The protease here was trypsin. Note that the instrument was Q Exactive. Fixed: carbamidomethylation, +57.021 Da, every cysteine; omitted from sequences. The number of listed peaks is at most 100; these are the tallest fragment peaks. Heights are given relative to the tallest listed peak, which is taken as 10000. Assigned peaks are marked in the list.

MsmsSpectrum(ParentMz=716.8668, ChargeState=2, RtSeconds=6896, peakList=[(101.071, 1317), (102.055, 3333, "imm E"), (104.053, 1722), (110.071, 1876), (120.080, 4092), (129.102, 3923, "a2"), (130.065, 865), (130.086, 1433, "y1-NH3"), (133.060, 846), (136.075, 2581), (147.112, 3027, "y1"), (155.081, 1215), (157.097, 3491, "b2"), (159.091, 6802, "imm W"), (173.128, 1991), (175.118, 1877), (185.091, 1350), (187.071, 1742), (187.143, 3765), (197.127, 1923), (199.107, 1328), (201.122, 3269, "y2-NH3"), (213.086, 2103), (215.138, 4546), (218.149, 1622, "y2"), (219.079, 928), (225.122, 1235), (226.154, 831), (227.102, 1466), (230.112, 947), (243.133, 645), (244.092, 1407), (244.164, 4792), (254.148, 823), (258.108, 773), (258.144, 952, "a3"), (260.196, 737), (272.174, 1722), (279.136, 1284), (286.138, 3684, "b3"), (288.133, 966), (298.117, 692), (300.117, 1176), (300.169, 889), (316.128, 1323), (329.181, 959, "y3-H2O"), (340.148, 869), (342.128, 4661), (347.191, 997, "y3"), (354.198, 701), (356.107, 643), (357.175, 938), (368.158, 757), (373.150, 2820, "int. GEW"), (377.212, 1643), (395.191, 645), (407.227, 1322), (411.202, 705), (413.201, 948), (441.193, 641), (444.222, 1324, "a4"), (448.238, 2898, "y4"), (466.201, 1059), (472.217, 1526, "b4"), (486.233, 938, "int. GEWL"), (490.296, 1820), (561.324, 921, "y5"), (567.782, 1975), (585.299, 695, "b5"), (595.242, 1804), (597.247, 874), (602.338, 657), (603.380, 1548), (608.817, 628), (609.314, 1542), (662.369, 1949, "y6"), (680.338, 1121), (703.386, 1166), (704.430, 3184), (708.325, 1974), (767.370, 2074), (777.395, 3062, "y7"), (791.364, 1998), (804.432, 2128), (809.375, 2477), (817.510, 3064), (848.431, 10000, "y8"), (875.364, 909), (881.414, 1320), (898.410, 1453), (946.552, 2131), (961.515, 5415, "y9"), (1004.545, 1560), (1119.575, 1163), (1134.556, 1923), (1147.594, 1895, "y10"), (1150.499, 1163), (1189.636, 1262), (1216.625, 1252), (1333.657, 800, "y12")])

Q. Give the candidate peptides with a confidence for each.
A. VGEWLADTITEAK
Estimated confidence: 99%
Lower-ranked matches: n/a

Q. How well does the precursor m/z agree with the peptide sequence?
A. The m/z calculates to 716.8696, so the error is -3.8 ppm.

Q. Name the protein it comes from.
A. Apolipoprotein A-II (apoa2, A0A671WM58), residues 154 to 166.

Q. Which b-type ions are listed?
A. b2, b3, b4 and b5.